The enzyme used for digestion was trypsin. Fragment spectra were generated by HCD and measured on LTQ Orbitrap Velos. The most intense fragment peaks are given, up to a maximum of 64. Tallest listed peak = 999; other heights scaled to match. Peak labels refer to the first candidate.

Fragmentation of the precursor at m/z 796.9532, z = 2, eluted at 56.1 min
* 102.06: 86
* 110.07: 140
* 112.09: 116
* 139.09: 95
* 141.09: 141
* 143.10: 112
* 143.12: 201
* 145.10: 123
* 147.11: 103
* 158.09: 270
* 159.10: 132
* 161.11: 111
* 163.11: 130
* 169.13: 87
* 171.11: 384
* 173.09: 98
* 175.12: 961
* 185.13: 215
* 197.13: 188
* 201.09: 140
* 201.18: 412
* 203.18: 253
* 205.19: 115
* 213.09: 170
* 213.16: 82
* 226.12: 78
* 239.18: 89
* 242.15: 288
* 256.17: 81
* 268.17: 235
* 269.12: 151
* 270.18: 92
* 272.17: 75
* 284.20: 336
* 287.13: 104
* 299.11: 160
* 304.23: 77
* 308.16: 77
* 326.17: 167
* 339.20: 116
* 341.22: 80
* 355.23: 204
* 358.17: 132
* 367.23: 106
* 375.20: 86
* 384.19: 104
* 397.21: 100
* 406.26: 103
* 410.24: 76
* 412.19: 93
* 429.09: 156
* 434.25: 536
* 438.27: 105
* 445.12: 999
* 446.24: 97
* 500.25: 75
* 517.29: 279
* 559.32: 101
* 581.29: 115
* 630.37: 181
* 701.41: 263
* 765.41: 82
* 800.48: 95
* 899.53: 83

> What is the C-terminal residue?
R, that is, arginine.

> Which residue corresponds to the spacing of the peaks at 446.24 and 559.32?
Delta = 113.08; match: leucine or isoleucine (L/I) (residue mass 113.08).

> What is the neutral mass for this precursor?
1591.892 Da [(m/z − 1.00728) × 2].

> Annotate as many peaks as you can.
175.12 = y1 +R, 375.20 = y3 +AE, 446.24 = y4 +A, 559.32 = y5 +L, 899.53 = y9, 434.25 = b1 +[iTRAQ8plex]-E, 581.29 = b2 +M[Oxidation], 765.41 = b4 +LA, 158.09 = y1-17, 287.13 = y2-17, 358.17 = y3-17, 517.29 = b2-64, 630.37 = b3-64, 701.41 = b4-64, 800.48 = b5-64, 406.26 = a1, 242.15 = int(AVA), 256.17 = int(LAA), 270.18 = int(VAV), 284.20 = int(LAV), 341.22 = int(AVAV), 355.23 = int(LAVA), 102.06 = E immonium, 112.09 = R-17 immonium

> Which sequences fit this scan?
[iTRAQ8plex]-EM[Oxidation]LAVAVLAAER (high)

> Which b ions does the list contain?
b1, b2 and b4.

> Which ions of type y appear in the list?
y1, y3, y4, y5 and y9.